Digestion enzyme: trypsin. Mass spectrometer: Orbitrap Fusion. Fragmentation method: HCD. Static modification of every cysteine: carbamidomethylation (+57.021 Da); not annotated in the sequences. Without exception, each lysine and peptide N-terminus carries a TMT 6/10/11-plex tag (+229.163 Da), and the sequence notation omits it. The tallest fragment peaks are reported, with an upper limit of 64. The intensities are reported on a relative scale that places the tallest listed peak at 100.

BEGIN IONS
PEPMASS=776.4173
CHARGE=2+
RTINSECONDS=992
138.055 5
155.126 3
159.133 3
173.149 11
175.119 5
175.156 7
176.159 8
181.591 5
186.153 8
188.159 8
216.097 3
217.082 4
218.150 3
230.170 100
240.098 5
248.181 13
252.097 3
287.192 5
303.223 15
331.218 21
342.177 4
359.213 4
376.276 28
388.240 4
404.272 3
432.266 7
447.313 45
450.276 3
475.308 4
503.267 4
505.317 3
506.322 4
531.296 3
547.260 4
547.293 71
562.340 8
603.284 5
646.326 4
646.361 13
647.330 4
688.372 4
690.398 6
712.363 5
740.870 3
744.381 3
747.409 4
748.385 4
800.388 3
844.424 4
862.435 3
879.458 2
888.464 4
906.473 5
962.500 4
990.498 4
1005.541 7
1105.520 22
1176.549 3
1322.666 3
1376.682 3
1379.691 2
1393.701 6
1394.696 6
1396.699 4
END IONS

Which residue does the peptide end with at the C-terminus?
Lysine (K)

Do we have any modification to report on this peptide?
Modifications to report: none.

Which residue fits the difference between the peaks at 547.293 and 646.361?
A residue mass of 99.068, that of valine (V), matches the observed gap of 99.068.

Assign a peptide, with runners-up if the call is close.
TTDVESQDAK - 0.99

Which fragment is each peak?
216.097: SQ internal; 217.082: TD internal; 230.170: intact tag; 303.223: a1; 331.218: b1; 376.276: y1; 404.272: a2; 432.266: b2; 447.313: y2; 547.293: b3; 562.340: y3; 646.361: b4; 690.398: y4; 844.424: b6-H2O; 862.435: b6; 888.464: y6-H2O; 906.473: y6; 962.500: a7; 990.498: b7; 1005.541: y7; 1105.520: b8; 1176.549: b9

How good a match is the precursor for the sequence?
The theoretical value, m/z 776.4170, yields a relative error of +0.4 ppm.